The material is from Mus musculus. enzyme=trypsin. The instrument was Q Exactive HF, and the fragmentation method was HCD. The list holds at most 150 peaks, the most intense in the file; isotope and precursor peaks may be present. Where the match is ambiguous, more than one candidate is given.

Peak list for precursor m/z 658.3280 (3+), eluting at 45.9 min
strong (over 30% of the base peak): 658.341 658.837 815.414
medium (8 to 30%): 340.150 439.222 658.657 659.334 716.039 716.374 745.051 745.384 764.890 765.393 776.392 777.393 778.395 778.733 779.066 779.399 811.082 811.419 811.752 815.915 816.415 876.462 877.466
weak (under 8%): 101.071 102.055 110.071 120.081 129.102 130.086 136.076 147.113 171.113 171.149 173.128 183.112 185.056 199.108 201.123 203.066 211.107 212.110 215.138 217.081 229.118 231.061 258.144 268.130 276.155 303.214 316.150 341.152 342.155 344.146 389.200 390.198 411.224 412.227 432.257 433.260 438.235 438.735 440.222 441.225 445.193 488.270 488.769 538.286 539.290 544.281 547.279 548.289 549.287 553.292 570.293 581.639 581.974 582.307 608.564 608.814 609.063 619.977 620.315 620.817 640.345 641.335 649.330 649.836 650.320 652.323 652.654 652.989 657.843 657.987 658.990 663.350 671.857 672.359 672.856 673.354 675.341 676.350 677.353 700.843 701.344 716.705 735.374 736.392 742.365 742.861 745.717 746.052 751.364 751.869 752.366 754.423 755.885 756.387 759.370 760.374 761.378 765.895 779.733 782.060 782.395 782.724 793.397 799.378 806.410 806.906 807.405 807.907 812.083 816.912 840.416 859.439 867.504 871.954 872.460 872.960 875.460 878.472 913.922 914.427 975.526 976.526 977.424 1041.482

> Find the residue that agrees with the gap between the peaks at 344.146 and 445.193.
For a gap of 101.047, the match is threonine (T), with residue mass 101.048.

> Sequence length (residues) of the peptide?
17 residues.

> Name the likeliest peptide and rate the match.
DDITGEPLIRRSDDNEK (99%)

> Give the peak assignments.
- y1, 147.113
- y2, 276.155
- y3, 390.198
- y11++, 671.857
- y13++, 764.890
- y14++, 815.414
- y15++, 871.954
- y15+++, 581.639
- y16+++, 619.977
- b2, 231.061
- b3, 344.146
- b4, 445.193
- b16++, 913.922
- y1-H2O, 129.102
- y1-NH3, 130.086
- y2-H2O, 258.144
- y11-NH3++, 663.350
- y13-H2O++, 755.885
- y14-H2O++, 806.410
- y14-NH3++, 806.906
- b10-NH3++, 547.279
- a2, 203.066
- a3, 316.150
- prec-H2O+++, 652.323
- Imm-E, 102.055
- y15+++ iso1, 581.974
- y15+++ iso2, 582.307
- y16+++ iso1, 620.315
- prec-H2O+++ iso1, 652.654
- prec-H2O+++ iso2, 652.989
- y11++ iso1, 672.359
- y11++ iso2, 672.856
- y13-H2O++ iso1, 756.387
- y13++ iso1, 765.393
- y13++ iso2, 765.895
- y14-NH3++ iso1, 807.405
- y14-NH3++ iso2, 807.907
- y14++ iso1, 815.915
- y14++ iso2, 816.415
- y14++ iso3, 816.912
- y15++ iso1, 872.460
- y15++ iso2, 872.960
- b16++ iso1, 914.427